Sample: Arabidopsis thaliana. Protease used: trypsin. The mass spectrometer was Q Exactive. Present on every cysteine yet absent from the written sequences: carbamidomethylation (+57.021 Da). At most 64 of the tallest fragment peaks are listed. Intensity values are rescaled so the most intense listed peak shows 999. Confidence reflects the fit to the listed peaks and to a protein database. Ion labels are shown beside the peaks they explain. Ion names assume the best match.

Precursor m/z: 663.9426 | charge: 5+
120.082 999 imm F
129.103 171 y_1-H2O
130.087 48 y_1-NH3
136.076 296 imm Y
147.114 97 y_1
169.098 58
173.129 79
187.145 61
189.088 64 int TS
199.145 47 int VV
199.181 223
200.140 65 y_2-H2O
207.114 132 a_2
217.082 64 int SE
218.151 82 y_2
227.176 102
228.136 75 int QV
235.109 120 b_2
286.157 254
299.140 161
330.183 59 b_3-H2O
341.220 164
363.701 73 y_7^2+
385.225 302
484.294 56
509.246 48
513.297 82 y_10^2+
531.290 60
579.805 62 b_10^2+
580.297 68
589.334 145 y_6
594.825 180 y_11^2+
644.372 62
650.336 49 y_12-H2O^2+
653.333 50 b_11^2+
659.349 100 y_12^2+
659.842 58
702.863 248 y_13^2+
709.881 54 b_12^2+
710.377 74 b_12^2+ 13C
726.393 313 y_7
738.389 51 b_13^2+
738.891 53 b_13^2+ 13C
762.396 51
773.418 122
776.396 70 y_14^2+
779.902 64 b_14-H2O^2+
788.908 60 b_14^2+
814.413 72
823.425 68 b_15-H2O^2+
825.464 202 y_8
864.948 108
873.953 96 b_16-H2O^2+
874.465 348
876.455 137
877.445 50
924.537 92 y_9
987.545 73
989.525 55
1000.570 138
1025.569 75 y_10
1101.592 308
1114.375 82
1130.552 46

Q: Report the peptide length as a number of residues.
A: Peptide length = 30 residues.

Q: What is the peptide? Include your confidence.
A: FSIN(+0.98)GKPIYHFLGTSTFSEYTVVHSGQVAK, probable, 90%

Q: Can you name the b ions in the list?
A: b2, b10, b11, b12, b13 and b14.